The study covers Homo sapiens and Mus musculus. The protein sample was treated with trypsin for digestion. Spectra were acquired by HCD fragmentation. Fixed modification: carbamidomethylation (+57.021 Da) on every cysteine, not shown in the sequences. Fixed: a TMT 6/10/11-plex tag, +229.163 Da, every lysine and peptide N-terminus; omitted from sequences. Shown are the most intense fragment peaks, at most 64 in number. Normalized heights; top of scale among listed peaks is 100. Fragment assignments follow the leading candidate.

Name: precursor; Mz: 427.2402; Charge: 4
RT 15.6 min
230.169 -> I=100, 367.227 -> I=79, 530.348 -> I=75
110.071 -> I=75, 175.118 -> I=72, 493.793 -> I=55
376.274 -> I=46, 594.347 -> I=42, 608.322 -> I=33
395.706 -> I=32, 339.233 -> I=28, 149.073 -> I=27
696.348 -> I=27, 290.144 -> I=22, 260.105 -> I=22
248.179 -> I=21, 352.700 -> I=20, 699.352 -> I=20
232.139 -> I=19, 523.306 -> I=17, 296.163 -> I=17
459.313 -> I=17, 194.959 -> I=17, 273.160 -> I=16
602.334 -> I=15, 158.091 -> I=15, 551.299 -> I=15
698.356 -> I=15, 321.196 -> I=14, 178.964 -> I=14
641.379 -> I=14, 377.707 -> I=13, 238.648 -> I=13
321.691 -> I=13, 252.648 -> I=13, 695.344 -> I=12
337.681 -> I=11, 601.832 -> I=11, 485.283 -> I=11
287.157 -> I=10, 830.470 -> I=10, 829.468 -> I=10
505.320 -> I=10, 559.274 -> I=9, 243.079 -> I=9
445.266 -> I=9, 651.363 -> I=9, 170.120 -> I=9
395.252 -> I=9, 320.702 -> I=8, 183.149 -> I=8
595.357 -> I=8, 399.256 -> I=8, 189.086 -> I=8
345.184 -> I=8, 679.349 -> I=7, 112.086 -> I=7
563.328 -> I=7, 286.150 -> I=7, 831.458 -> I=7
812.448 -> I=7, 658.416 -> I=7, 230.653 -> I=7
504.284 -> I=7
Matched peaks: 110.071 = Imm-H; 112.086 = Imm-R-NH3; 158.091 = y1-NH3; 175.118 = y1; 230.169 = whole tag; 252.648 = b2 2+; 287.157 = b3-H2O 2+; 290.144 = y2; 296.163 = b3 2+; 339.233 = a1; 367.227 = b1; 445.266 = y5 2+; 485.283 = y6-NH3 2+; 493.793 = y6 2+; 504.284 = b2; 563.328 = a3; 601.832 = y8 2+; 602.334 = internal-KED
Match: HHSEPLKEDR - 99%
PTMs: only the fixed ones; Elemental formula: C68[13C]8H122N20[15N]2O22; Precursor error: +0.2 ppm; Intensity explained: 42%; Bonds covered: 7 of 9; Protein: Folliculin-interacting protein 1 (Fnip1, Q68FD7); Protein's organism: Mus musculus; Neutral mass: 1704.932 Da; Order not fixed by the main ion series: L6-E8